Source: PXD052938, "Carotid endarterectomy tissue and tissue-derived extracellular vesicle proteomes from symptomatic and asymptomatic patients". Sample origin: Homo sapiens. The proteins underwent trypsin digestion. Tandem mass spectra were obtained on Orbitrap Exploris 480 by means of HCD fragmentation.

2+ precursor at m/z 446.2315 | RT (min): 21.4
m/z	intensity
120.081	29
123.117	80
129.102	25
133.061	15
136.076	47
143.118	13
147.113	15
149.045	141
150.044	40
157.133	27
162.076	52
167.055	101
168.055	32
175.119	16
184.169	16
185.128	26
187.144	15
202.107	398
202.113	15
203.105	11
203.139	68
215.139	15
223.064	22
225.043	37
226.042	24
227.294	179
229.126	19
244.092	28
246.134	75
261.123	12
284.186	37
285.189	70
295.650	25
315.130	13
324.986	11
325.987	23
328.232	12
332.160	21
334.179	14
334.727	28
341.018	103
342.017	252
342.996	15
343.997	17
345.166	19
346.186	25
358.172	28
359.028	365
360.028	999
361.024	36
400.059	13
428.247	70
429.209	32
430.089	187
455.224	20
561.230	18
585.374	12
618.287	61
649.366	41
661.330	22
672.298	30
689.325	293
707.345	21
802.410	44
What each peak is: 203.139 = y2, 358.172 = b3, 455.224 = b4, 618.287 = b5, 689.325 = b6, 345.166 = b6 2+, 802.410 = b7, 185.128 = y2-H2O, 672.298 = b6-NH3, 661.330 = a6, 136.076 = imm(Y)
Likeliest peptide: KNDPYALA [likely, 75%]; alternatively anything else [unlikely, 25%]
Precursor neutral mass: 890.448 Da